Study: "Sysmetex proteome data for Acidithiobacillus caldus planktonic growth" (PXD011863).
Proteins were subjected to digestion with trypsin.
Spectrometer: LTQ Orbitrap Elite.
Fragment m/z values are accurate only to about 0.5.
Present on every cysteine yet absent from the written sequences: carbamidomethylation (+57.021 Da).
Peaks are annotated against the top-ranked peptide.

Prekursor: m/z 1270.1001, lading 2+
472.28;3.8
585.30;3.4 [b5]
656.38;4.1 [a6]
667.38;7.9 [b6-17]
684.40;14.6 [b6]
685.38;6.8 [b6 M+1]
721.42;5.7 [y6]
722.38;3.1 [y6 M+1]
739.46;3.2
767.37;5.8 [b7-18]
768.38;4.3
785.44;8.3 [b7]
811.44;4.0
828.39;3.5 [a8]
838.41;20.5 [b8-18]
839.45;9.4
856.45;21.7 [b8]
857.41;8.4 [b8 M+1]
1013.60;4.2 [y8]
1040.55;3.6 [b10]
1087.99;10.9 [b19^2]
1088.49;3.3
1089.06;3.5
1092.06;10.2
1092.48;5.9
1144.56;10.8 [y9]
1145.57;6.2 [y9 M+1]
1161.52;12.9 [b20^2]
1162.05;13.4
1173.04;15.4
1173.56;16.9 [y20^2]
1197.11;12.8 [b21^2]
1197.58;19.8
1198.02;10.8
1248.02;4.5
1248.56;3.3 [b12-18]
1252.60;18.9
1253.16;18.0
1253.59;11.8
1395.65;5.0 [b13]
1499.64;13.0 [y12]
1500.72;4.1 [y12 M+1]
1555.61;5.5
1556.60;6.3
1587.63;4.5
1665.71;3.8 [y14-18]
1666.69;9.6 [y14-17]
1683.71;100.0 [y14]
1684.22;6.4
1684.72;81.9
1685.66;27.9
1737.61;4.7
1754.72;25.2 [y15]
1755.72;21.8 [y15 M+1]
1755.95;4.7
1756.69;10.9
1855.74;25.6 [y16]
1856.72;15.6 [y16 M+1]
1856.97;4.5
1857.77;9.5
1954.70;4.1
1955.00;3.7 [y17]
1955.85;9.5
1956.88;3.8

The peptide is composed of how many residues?
22 residues long.

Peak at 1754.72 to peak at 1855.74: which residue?
Gap 101.02: threonine (T), residue mass 101.05.

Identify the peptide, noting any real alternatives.
#1 GHYLNVTAPSPEEMYERAEFAK (firm, 99%)

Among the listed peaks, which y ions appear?
y6, y8, y9, y12, y14, y15, y16, y17 and y20.

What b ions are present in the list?
b5, b6, b7, b8, b10, b13, b19, b20 and b21.

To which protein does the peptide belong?
Ribulose bisphosphate carboxylase large chain (cbbL, A0A1E7YS71), residues 229 to 250.